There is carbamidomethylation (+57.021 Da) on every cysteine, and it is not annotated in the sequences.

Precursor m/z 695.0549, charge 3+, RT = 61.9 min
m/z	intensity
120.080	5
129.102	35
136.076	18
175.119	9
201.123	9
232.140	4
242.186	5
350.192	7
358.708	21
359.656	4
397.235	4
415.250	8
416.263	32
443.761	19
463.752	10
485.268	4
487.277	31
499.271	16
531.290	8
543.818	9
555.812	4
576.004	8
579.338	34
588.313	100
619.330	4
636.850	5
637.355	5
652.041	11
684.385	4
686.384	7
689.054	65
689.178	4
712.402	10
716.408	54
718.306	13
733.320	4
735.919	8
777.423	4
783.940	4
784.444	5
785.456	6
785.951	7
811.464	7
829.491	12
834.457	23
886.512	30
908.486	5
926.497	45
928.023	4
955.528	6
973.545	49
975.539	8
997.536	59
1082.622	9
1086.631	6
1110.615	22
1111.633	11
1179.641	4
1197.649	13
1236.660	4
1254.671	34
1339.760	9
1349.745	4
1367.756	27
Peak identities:
175.12,y1
201.12,a2
232.14,y2
242.19,internal LK
350.19,y7-NH3^2
358.71,y7^2
397.24,b7-H2O^2
415.25,y8^2
416.26,y4
443.76,y9^2
463.75,b8^2
487.28,y10^2
499.27,b9^2
531.29,y5
543.82,y11^2
555.81,b10^2
576.00,y17^3
579.34,y12^2
588.31,y6
619.33,b12-NH3^2
636.85,y13^2
637.36,y13^2 13C
652.04,y19^3
684.39,b13^2
686.38,y14^2
689.05,parent-H2O^3
712.40,b6
716.41,y7
735.92,y15^2
785.46,y16^2
811.46,b7
829.49,y8
834.46,b16^2
886.51,y9
908.49,b8-H2O
926.50,b8
928.02,y18^2
955.53,y10-H2O
973.55,y10
997.54,b9
1082.62,a10
1086.63,y11
1110.62,b10
1179.64,b11-H2O
1197.65,b11
1236.66,b12-H2O
1254.67,b12
1339.76,a13
1349.75,b13-H2O
1367.76,b13
Suggested sequence: EVERVVVDALSGLKGDLAGR
Confidence: 99%
Molecular formula: C89H155N27O30
Calculated mass: 2082.1433 Da
Error: -0.2 ppm
Explained intensity: 88%
Backbone bonds with an ion: 18 of 19
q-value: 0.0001
Protein match: Creatine kinase U-type, mitochondrial (CKMT1A, P12532)
Residues: 186-205

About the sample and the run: Biological source: Homo sapiens. Proteins were subjected to digestion with trypsin. Fragmentation by HCD; spectra measured on Orbitrap Eclipse.